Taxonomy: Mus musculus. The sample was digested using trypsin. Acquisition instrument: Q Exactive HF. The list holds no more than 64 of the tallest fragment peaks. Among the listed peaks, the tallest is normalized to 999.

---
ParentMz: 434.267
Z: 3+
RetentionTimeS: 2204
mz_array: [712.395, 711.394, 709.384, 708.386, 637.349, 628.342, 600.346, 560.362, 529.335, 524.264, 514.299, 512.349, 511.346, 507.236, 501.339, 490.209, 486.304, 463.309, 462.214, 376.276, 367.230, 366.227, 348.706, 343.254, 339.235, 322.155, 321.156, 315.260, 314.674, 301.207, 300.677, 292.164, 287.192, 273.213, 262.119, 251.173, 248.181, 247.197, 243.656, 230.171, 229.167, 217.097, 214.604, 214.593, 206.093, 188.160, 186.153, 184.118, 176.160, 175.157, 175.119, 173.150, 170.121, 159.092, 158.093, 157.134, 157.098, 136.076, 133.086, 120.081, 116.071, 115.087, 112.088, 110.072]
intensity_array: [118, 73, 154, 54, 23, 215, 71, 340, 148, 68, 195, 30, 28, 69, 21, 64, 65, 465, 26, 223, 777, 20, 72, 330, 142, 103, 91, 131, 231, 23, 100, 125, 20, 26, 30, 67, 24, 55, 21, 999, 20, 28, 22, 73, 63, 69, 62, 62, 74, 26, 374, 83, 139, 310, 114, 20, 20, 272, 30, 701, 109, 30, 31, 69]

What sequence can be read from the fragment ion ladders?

The precursor m/z of 434.267 at charge 3+ translates to a neutral mass of 1299.779 Da.

Beginning at water plus a proton (19.018), read the y ions from the C-terminus:
y1 376.276: +357.258 = K(+229.16)
y2 463.309: +87.033 = S
y3 560.362: +97.053 = P
Spacing between the final y ion and MH+: 740.42 = a stretch that the mass alone does not identify

From the N-terminus, the b series, with one proton (1.007) as its origin:
b1 367.230: +366.223 = H with the terminal +229.16
b2 514.299: +147.069 = F
b3 628.342: +114.043 = N

b 628.342 plus y 560.362 differs from the neutral mass plus two protons by 113.09 = L/I

The sequence assigned to this spectrum is [TMT6plex]-HFNLPSK[TMT6plex], and its computed mass is 1299.771 Da. The mass differences alone cannot distinguish L from I.

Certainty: 98%
Matched peaks: y1 at 376.276 | y2 at 463.309 | y3 at 560.362 | b1 at 367.230 | b1 2+ at 184.118 | b2 at 514.299 | b3 at 628.342 | b3 2+ at 314.674 | a1 at 339.235 | a2 at 486.304 | a3 at 600.346 | internal FN at 262.119 | H immonium at 110.072 | F immonium at 120.081 | tag ion at 230.171